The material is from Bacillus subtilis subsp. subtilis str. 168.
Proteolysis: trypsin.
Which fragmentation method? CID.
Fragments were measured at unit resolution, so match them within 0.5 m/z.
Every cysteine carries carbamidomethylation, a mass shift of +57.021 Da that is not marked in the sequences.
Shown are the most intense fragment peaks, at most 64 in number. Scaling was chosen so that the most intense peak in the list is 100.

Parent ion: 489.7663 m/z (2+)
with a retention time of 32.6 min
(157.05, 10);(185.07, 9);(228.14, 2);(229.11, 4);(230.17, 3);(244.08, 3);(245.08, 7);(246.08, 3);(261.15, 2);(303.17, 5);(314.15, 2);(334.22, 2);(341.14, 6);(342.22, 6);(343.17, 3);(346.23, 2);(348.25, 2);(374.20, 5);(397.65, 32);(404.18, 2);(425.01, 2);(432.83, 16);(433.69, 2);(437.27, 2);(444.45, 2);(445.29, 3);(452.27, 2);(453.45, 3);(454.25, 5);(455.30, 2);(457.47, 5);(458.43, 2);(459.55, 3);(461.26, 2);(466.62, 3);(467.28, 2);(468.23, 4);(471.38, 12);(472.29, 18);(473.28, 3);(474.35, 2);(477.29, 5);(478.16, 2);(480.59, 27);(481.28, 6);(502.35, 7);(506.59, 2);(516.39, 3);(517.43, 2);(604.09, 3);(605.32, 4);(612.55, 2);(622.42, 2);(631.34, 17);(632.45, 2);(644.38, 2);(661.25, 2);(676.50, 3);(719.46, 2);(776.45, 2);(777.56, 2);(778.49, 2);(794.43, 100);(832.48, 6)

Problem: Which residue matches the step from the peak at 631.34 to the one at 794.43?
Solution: The peaks are 163.09 apart, matching tyrosine (Y) with residue mass 163.06.

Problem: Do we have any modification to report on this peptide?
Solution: No modification to report.

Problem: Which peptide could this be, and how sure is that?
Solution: {"AIYEQAGVK": "confident, 99%"}

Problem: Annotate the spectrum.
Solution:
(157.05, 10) [a2];(185.07, 9) [b2];(228.14, 2) [y2-H2O];(229.11, 4) [y2-NH3];(230.17, 3) [unknown];(244.08, 3) [unknown];(245.08, 7) [unknown];(246.08, 3) [unknown];(261.15, 2) [unknown];(303.17, 5) [y3];(314.15, 2) [unknown];(334.22, 2) [unknown];(341.14, 6) [unknown];(342.22, 6) [unknown];(343.17, 3) [unknown];(346.23, 2) [unknown];(348.25, 2) [unknown];(374.20, 5) [y4];(397.65, 32) [y7^2];(404.18, 2) [unknown];(425.01, 2) [unknown];(432.83, 16) [unknown];(433.69, 2) [unknown];(437.27, 2) [unknown];(444.45, 2) [unknown];(445.29, 3) [unknown];(452.27, 2) [unknown];(453.45, 3) [unknown];(454.25, 5) [y8^2];(455.30, 2) [unknown];(457.47, 5) [unknown];(458.43, 2) [unknown];(459.55, 3) [unknown];(461.26, 2) [unknown];(466.62, 3) [unknown];(467.28, 2) [unknown];(468.23, 4) [unknown];(471.38, 12) [unknown];(472.29, 18) [unknown];(473.28, 3) [unknown];(474.35, 2) [unknown];(477.29, 5) [b4];(478.16, 2) [unknown];(480.59, 27) [p-H2O^2];(481.28, 6) [unknown];(502.35, 7) [y5];(506.59, 2) [unknown];(516.39, 3) [unknown];(517.43, 2) [unknown];(604.09, 3) [unknown];(605.32, 4) [b5];(612.55, 2) [unknown];(622.42, 2) [unknown];(631.34, 17) [y6];(632.45, 2) [y6 isotope];(644.38, 2) [unknown];(661.25, 2) [unknown];(676.50, 3) [unknown];(719.46, 2) [unknown];(776.45, 2) [unknown];(777.56, 2) [unknown];(778.49, 2) [unknown];(794.43, 100) [y7];(832.48, 6) [b8]

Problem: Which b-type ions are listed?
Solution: b2, b4, b5 and b8.

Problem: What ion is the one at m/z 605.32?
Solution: m/z 605.32 = b5; the first 5 residues (AIYEQ), charge 1+.

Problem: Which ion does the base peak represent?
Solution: m/z 794.43, ion y7, the last 7 residues (YEQAGVK), charge 1+.

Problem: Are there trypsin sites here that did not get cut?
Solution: There are none.